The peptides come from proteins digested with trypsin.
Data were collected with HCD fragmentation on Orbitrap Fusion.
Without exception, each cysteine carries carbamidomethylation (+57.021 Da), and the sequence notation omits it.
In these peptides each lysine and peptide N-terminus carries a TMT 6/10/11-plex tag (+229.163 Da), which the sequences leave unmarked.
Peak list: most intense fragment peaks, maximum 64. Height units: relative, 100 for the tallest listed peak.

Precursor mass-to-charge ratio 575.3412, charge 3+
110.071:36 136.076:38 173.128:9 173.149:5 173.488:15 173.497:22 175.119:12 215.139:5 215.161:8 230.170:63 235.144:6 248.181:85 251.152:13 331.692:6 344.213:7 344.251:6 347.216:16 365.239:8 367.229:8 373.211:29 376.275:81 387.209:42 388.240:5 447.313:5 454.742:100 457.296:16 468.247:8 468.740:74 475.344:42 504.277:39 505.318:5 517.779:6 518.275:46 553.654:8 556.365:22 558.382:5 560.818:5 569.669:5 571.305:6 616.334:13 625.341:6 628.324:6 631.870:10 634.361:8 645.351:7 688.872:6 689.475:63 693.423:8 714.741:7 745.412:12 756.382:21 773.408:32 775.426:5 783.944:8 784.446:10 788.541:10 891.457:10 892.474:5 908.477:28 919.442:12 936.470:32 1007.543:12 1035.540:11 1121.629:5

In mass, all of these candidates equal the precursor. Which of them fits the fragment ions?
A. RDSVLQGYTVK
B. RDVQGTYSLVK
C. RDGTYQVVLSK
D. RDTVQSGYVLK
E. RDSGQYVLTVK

E = RDSGQYVLTVK. The b and y ion matches total 4 for A, 4 for B, 2 for C, 2 for D and 13 for E.

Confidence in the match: near certain, 99%
Peak annotations:
376.28: y1
475.34: y2
689.48: y4
788.54: y5
251.15: b2²⁺
645.35: b4
773.41: b5
387.21: b5²⁺
936.47: b6
468.74: b6²⁺
1035.54: b7
518.28: b7²⁺
625.34: b9²⁺
558.38: y3-H2O
571.31: b3-NH3
628.32: b4-NH3
756.38: b5-NH3
919.44: b6-NH3
616.33: b9-H2O²⁺
745.41: a5
908.48: a6
1007.54: a7
569.67: precursor-NH3³⁺
215.14: LT internal
136.08: imm(Y)
230.17: intact tag